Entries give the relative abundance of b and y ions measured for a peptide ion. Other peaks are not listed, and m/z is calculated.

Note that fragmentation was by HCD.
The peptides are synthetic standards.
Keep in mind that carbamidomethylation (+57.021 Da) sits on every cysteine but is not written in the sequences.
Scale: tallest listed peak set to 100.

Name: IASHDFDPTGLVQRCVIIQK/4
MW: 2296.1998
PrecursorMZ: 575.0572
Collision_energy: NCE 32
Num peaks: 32
147.1128 30 y1
185.1284 19 b2
272.1605 2 b3
275.1714 28 y2
388.2554 18 y3
393.6745 18 b7++
409.2194 6 b4
442.2009 3 b8++
501.3395 7 y4
504.6291 30 y13+++
522.8028 13 y8++
524.2463 14 b5
572.3370 31 y9++
628.8790 13 y10++
657.3897 100 y11++
671.3148 8 b6
676.0228 14 y17+++
705.0335 10 y18+++
707.9136 54 y12++
717.7054 2 b19+++
728.7125 15 y19+++
756.4399 42 y13++
786.3417 92 b7
813.9534 3 y14++
849.4069 3 b15++
883.3945 2 b8
887.4876 6 y15++
898.9410 6 b16++
916.5397 2 y7
945.0011 8 y16++
955.4831 2 b17++
1041.4636 3 b10

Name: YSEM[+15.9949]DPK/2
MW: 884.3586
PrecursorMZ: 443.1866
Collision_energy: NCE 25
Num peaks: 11
147.1128 6 y1
244.1656 100 y2
251.1026 11 b2
359.1925 2 y3
361.6549 1 y6++
380.1452 3 b3
506.2279 6 y4
527.1806 2 b4
635.2705 27 y5
642.2076 32 b5
722.3026 56 y6

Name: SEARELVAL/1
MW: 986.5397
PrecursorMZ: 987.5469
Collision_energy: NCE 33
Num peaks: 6
444.2201 17 b4
573.2627 12 b5
686.3468 12 b6
771.4723 100 y7
785.4152 12 b7
856.4523 31 b8

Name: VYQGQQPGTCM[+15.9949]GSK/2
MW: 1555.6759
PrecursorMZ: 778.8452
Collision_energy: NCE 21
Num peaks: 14
263.1390 5 b2
291.1663 4 y3
391.1976 16 b3
576.2776 16 b5
598.2324 4 y5
647.7794 44 y12++
704.3362 50 b6
729.3110 11 y13++
756.3015 4 y7
853.3542 100 y8
981.4128 18 y9
1166.4929 25 y11
1266.5242 4 b11
1410.5776 4 b13

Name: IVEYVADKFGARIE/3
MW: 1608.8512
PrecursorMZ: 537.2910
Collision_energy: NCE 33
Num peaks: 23
148.0604 3 y1
213.1598 36 b2
261.1445 2 y2
342.2024 7 b3
410.7374 10 y7++
417.2456 4 y3
468.2509 7 y8++
488.2827 5 y4
503.7694 26 y9++
505.2657 2 b4
545.3042 40 y5
553.3036 33 y10++
634.8353 45 y11++
675.3643 2 b12++
675.3712 2 b6
692.3726 48 y6
699.3566 100 y12++
748.8908 48 y13++
820.4676 24 y7
935.4945 23 y8
1006.5316 39 y9
1105.6000 11 y10
1268.6633 4 y11

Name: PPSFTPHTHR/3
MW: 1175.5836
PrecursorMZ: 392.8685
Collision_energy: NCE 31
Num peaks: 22
156.5926 1 y2++
175.1190 34 y1
195.1128 2 b2
275.6459 13 y4++
282.1448 2 b3
312.1779 12 y2
324.1722 31 y5++
374.6961 6 y6++
382.6899 1 b7++
413.2256 38 y3
429.2133 6 b4
433.2138 9 b8++
448.2303 3 y7++
491.7463 11 y8++
530.2609 12 b5
540.2727 12 y9++
550.2845 19 y4
627.3137 1 b6
647.3372 100 y5
748.3849 22 y6
895.4533 21 y7
982.4854 28 y8

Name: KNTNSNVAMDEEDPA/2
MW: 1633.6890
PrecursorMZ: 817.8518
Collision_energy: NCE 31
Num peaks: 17
187.1077 100 y2
243.1452 1 b2
302.1347 12 y3
344.1928 1 b3
379.6932 1 b7++
431.1772 1 y4
458.2358 1 b4
538.2455 1 b10++
545.2678 1 b5
659.3107 3 b6
758.3792 14 b7
829.4163 11 b8
960.4567 9 b9
1075.4836 9 b10
1204.5262 3 b11
1333.5688 5 b12
1448.5958 24 b13

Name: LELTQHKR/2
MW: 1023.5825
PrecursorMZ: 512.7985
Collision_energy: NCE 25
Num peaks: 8
175.1190 17 y1
243.1339 28 b2
356.2180 5 b3
391.7352 19 y6++
568.3314 16 y4
669.3791 100 y5
782.4631 69 y6
911.5057 25 y7

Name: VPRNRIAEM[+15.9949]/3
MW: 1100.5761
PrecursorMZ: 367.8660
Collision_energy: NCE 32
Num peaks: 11
166.0532 43 y1
197.1284 3 b2
295.0958 3 y2
312.1904 96 b5++
368.7325 29 b6++
404.2510 70 b7++
453.2347 8 y7++
468.7723 100 b8++
501.7611 22 y8++
623.3736 5 b5
736.4576 4 b6

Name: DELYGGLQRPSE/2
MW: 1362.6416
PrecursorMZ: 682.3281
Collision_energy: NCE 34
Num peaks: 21
148.0604 2 y1
235.0925 3 y2
245.0768 100 b2
332.1452 11 y3
358.1609 25 b3
393.7089 1 y7++
422.2196 1 y8++
488.2463 9 y4
503.7513 2 y9++
521.2242 1 b4
578.2457 1 b5
616.3049 9 y5
635.2672 1 b6
729.3890 3 y6
748.3512 1 b7
786.4105 11 y7
843.4319 47 y8
876.4098 1 b8
1006.4952 25 y9
1032.5109 3 b9
1119.5793 3 y10